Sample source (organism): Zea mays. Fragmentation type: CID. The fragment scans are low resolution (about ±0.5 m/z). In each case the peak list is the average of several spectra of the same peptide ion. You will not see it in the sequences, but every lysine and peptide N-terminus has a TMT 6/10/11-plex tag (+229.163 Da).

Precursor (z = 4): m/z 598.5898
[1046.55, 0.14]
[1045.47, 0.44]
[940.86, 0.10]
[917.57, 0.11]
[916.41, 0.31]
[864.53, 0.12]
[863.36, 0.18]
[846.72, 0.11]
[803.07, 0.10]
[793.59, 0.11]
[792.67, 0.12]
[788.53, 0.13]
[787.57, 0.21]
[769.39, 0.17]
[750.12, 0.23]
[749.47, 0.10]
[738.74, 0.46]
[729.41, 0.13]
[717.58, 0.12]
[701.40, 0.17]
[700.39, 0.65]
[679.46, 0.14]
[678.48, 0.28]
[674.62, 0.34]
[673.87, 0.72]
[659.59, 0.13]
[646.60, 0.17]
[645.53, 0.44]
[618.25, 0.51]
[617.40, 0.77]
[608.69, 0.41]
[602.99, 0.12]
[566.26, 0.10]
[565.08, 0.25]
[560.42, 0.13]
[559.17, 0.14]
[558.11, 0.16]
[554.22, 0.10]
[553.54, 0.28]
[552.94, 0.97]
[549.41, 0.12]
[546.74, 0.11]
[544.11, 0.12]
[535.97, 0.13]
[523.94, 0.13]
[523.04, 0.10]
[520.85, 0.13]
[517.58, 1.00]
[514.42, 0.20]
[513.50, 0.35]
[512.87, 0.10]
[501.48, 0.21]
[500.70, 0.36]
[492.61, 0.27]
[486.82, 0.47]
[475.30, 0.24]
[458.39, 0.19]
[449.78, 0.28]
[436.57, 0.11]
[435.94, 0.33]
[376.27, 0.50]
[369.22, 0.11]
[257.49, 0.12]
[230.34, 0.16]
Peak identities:
y1 +K	376.27
y2 +H	513.50
y3(2+) +K	435.94
y4(2+) +Y	517.58
y5(2+) +A	552.94
y6(2+) +E	617.40
y7(2+) +L	673.87
y8(2+) +E	738.74
y9(2+) +E	803.07
y9(3+)	535.97
y10(2+) +S	846.72
y12(3+) +EL	645.53
b4	700.39
b5 +S	787.57
b6 +E	916.41
b7 +E	1045.47
b5-H2O	769.39
b4+i	701.40
b5+i	788.53
b6+i	917.57
b7+i	1046.55
Candidate: IDELSEELEAYKHK, 99%
PTMs: only the fixed ones; Elemental formula: C99[13C]12H178N21[15N]3O33; Calculated monoisotopic mass: 2390.3302 Da; Matched intensity: 51%; Bond coverage: 11 of 13; Order not shown by the fragments: I1-D2, E3-L4